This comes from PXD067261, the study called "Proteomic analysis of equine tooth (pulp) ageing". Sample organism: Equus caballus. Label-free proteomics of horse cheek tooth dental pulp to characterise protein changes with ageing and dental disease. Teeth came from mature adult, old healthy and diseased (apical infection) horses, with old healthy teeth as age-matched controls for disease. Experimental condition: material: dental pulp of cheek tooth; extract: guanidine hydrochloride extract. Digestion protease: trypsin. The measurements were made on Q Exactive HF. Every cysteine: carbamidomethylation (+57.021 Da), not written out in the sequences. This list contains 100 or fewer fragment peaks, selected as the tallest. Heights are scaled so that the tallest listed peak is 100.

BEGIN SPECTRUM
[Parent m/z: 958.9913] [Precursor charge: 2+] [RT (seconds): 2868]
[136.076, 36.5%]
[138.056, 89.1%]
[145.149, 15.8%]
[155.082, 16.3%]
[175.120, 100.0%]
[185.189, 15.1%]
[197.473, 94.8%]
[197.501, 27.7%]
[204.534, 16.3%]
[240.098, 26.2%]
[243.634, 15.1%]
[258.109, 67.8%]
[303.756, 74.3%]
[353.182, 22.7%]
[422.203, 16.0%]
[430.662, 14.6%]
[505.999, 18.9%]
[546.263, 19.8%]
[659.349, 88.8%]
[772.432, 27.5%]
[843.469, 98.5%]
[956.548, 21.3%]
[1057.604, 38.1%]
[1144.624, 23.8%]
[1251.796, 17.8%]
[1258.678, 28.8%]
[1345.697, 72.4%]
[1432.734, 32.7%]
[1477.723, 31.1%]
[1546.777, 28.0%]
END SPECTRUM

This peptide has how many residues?
The peptide is 17 residues long.

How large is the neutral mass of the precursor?
A neutral mass of 1915.968 Da follows from (m/z − 1.00728) × 2.

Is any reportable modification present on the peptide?
No.

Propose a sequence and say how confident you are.
EQLNSSNSTIAILQNER
Estimated probability: 99%

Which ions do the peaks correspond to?
175.12  y(1)
240.10  b(2)-H2O
258.11  b(2)
353.18  b(3)-H2O
546.26  y(4)
659.35  y(5)
772.43  y(6)
843.47  y(7)
956.55  y(8)
1057.60  y(9)
1144.62  y(10)
1258.68  y(11)
1345.70  y(12)
1432.73  y(13)
1546.78  y(14)

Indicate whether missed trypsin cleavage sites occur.
Count: 0.